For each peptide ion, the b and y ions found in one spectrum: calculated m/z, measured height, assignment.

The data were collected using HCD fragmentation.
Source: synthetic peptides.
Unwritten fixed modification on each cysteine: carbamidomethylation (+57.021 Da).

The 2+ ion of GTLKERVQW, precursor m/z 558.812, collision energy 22
159.076 6 b2
205.097 26 y1
333.156 11 y2
423.235 21 y6^2
456.767 100 b8^2
479.777 46 y7^2
529.298 9 b5
530.301 16 y8^2
588.325 18 y4
685.399 6 b6
717.368 65 y5
784.468 19 b7
845.463 39 y6
912.526 10 b8
958.547 14 y7

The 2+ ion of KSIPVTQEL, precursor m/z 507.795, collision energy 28
132.102 97 y1
216.134 7 b2
261.145 18 y2
313.697 8 b6^2
329.218 81 b3
389.203 11 y3
442.248 9 b8^2
490.251 24 y4
525.340 75 b5
626.387 32 b6
686.372 100 y6
754.446 73 b7
799.456 4 y7
883.488 82 b8

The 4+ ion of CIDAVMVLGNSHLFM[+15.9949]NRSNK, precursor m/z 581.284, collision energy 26
147.113 12 y1
261.156 5 y2
274.122 22 b2
389.149 12 b3
460.186 11 b4
474.230 6 y12^3
511.925 19 y13^3
513.263 3 y8^2
544.947 3 y14^3
559.254 24 b5
588.628 16 y15^3
621.650 9 y16^3
625.309 4 y10^2
682.330 15 y11^2
683.672 13 y18^3
690.295 21 b6
710.841 100 y12^2
721.366 4 y19^3
767.383 96 y13^2
789.363 13 b7
816.917 49 y14^2
882.438 43 y15^2
902.447 5 b8

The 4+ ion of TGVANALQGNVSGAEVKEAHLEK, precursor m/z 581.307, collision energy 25
147.113 4 y1
159.076 9 b2
258.145 12 b3
276.155 2 y2
299.171 4 y5^2
329.182 5 b4
389.239 2 y3
433.230 2 y12^3
443.225 10 b5
466.253 4 y13^3
477.274 4 y8^2
504.267 4 y14^3
514.262 56 b6
523.274 4 y15^3
526.298 2 y4
541.796 2 y9^2
565.960 13 y16^3
597.336 3 y5
603.655 4 y17^3
605.825 20 y11^2
627.346 15 b7
649.341 100 y12^2
689.027 6 y20^3
698.875 26 y13^2
726.378 4 y6
755.405 7 b8
755.897 22 y14^2
784.407 89 y15^2
848.437 54 y16^2
926.469 7 b10

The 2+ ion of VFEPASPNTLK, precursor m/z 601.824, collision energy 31
147.113 16 y1
247.144 74 b2
260.197 5 y2
376.187 14 b3
414.235 49 y8^2
544.277 14 b5
572.340 37 y5
659.372 24 y6
728.361 21 b7
730.409 13 y7
827.462 100 y8
956.505 22 y9

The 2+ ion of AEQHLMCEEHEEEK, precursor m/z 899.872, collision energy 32
147.113 11 y1
201.087 13 b2
276.155 17 y2
329.146 11 b3
405.198 10 y3
466.204 64 b4
534.241 25 y4
579.289 57 b5
633.255 12 b10^2
671.299 32 y5
697.777 22 b11^2
710.329 23 b6
735.803 60 y11^2
762.298 37 b12^2
799.832 11 y12^2
800.342 25 y6
826.819 31 b13^2
864.354 7 y13^2
870.360 9 b7
929.385 24 y7
999.402 11 b8
1089.415 46 y8
1128.445 22 b9
1220.456 100 y9
1265.504 13 b10
1333.540 77 y10
1394.546 10 b11
1470.599 26 y11
1523.589 7 b12

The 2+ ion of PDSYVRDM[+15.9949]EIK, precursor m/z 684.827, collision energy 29
147.113 55 y1
213.087 27 b2
260.197 63 y2
300.119 13 b3
463.182 3 b4
490.711 3 b8^2
536.275 22 y4
555.232 54 b9^2
578.787 100 y9^2
611.774 12 b10^2
636.300 12 y10^2
651.302 3 y5
718.352 3 b6
807.403 10 y6
833.379 45 b7
906.471 4 y7
980.414 3 b8
1109.457 56 b9
1156.567 12 y9
1222.541 24 b10
1271.594 4 y10